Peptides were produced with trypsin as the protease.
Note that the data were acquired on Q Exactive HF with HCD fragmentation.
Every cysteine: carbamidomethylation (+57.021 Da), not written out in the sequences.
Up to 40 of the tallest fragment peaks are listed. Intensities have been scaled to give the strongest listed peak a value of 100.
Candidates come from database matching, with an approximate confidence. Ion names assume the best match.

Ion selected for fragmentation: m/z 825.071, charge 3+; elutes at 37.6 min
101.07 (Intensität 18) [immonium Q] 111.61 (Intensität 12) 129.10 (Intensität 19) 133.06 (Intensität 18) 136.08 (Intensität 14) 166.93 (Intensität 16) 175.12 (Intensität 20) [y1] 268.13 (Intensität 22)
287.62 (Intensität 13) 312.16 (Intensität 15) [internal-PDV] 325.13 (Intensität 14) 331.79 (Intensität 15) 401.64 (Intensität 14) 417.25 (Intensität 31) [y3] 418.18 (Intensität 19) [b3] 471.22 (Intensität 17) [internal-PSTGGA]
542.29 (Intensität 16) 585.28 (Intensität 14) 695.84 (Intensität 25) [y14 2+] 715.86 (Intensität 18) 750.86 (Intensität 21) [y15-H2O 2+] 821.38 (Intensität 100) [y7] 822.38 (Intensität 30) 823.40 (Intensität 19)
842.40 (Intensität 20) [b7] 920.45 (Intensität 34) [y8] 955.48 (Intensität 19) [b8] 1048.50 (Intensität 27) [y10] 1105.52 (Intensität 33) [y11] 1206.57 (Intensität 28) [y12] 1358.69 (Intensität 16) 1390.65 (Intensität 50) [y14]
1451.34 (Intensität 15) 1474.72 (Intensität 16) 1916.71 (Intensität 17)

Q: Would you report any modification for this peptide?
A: No.

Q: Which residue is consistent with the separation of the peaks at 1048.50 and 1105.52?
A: Gap: 57.02 | Match: glycine (G) | Residue mass: 57.02

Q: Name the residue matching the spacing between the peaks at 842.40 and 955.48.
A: The distance between the peaks is 113.08, which fits the residue mass of leucine or isoleucine (L/I), 113.08.

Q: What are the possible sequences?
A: EKCPDVIIQPSTGGAVGMTDLER
Confidence: very high, 99%

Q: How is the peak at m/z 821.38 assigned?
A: The ion y7 gives the peak at m/z 821.38; it corresponds to the last 7 residues (GMTDLER), charge 1+.

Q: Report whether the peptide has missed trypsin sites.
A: The enzyme failed to cut after K2, giving a count of 1.

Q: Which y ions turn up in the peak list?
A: y1, y3, y7, y8, y10, y11, y12 and y14.

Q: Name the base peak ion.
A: m/z: 821.38 | Ion: y7 | Description: the last 7 residues (GMTDLER), charge 1+